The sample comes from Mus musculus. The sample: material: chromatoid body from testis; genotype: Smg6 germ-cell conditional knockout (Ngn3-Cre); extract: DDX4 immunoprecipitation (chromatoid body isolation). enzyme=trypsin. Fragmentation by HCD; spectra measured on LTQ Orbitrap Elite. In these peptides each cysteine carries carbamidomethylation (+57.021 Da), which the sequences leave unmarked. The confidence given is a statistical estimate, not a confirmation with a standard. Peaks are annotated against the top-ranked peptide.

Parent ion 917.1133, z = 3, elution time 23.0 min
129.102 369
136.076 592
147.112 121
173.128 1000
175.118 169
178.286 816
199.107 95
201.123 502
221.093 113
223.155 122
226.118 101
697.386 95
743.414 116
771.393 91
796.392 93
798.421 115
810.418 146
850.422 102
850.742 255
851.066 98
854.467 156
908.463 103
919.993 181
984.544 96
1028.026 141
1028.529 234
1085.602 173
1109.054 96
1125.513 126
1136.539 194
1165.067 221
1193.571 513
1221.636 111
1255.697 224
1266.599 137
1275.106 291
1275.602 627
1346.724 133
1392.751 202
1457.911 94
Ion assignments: 147.112 = y1; 743.414 = y7; 984.544 = y9; 1085.602 = y10; 1255.697 = y12; 1392.751 = y13; 854.467 = y16 2+; 919.993 = y17 2+; 1028.026 = y19 2+; 1136.539 = y21 2+; 1165.067 = y22 2+; 1193.571 = y23 2+; 1275.106 = y24 2+; 201.123 = b2; 129.102 = y1-H2O; 1266.599 = y24-NH3 2+; 173.128 = a2; 199.107 = internal TP; 221.093 = internal YG; 136.076 = Y immonium; 1028.529 = y19 2+ isotope; 1275.602 = y24 2+ isotope
Call: TVYGGGCSEMLMAHAVTQLANRTPGK (firm)
Molecular formula: C115H189N35O37S3 | Monoisotopic mass: 2748.3146 Da | Precursor mass error: +1.3 ppm | Explained intensity: 69% | Backbone bonds with an ion: 13 of 25 | Protein match: T-complex protein 1 subunit beta (Cct2, P80314) | Residues: 406-431 | Organism: Mus musculus | Neutral mass: 2748.318 Da